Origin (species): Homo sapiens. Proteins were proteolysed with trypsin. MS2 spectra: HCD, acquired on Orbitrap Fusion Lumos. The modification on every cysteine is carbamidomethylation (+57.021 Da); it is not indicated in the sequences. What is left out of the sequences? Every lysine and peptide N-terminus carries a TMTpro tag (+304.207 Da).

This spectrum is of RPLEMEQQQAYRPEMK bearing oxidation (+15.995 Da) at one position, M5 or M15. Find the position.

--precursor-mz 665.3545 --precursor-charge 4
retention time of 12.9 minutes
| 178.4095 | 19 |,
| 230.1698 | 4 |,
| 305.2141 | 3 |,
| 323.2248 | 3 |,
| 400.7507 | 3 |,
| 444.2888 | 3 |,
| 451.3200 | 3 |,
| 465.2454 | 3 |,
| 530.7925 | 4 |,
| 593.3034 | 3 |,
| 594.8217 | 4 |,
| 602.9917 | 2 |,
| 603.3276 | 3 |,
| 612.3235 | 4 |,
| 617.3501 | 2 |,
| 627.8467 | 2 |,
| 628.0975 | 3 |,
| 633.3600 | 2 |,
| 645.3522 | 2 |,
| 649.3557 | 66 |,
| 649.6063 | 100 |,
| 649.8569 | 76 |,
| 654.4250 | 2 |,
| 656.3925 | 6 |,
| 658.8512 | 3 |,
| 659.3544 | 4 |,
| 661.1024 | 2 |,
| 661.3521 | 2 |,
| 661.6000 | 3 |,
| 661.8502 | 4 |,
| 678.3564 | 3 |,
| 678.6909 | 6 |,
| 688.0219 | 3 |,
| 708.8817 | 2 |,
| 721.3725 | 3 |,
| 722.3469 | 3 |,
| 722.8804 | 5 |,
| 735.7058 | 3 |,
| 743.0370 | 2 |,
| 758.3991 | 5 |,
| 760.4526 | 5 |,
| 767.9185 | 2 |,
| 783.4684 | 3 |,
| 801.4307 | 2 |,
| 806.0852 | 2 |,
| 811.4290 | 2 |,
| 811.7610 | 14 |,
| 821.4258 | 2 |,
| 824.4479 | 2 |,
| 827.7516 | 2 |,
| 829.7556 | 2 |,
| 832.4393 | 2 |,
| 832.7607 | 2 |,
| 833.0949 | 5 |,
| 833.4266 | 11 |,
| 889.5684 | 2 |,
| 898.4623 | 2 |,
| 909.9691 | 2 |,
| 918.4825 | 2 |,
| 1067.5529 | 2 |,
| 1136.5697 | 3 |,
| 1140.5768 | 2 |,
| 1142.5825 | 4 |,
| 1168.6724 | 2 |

The modification is placed on M15, which gives RPLEMEQQQAYRPEM[Oxidation]K. With the modification on M15 there is a fit to b7 2+ at 594.8217, b9 2+ at 722.8804 and b10 2+ at 758.3991; with it on M5 there is not.

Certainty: 99%
Fragment annotation: p-CH4SO 4+ 13C at 649.6063; p-CH4SO 4+ 13C2 at 649.8569; p-CH4SO 4+ at 649.3557; y4-CH4SO at 760.4526; b10 2+ at 758.3991; b9 2+ at 722.8804; b7 2+ at 594.8217; b8 2+ 13C at 659.3544; b12 3+ at 612.3235; b6 2+ at 530.7925; p-NH3 4+ 13C3 at 661.8502; y1 at 451.3200; whole tag at 305.2141; b8 2+ at 658.8512; b4-NH3 at 783.4684; p-NH3 4+ 13C2 at 661.6000; b4 2+ at 400.7507; y4 at 824.4479; p-NH3 4+ 13C at 661.3521; p-NH3 4+ at 661.1024; b3-NH3 at 654.4250